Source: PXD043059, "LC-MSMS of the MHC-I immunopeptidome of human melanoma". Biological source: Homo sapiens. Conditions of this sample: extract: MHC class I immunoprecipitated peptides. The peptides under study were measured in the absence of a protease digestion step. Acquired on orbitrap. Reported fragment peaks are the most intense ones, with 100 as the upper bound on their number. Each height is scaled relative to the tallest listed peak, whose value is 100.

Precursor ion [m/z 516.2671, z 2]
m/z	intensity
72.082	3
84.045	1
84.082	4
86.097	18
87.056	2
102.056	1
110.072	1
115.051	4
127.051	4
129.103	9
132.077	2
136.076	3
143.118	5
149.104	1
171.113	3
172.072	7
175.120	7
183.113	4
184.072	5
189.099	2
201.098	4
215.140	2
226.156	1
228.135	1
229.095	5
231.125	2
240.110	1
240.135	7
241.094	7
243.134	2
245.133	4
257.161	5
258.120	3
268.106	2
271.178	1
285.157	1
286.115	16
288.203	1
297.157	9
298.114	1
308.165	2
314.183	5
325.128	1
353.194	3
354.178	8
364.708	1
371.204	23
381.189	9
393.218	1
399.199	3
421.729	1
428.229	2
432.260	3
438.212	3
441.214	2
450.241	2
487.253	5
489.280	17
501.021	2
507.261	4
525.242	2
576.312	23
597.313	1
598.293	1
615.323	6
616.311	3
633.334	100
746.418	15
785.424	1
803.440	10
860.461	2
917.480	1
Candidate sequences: unknown